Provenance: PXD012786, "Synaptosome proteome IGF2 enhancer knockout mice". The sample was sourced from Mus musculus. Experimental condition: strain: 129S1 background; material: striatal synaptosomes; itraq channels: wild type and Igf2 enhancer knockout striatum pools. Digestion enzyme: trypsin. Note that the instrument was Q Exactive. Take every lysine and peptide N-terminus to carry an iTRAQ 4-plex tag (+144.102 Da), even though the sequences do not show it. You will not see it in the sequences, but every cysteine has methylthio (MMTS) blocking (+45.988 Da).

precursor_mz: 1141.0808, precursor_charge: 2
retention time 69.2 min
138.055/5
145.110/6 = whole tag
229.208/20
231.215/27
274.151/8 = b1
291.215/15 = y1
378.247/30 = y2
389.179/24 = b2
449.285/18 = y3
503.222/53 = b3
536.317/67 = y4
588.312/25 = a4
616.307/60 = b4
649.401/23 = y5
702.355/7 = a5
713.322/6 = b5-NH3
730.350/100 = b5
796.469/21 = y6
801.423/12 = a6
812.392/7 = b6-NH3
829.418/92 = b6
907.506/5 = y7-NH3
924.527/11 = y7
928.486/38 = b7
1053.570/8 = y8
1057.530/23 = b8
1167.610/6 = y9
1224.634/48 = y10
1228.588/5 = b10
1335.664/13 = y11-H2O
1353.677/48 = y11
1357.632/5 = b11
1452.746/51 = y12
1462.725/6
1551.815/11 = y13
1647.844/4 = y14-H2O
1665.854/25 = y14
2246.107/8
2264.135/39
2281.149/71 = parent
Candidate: EDNINVVEGNEQFISASK
Confidence in the match: 99%
Monoisotopic mass: 2280.1477 Da
Precursor mass error: -0.3 ppm
Explained intensity: 90%
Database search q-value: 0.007
Protein match: Serine protease 1 (PRSS1, P00760)
Precursor neutral mass: 2280.147 Da
Specificity: one end was not made by the enzyme
Residues whose order the peaks leave open: none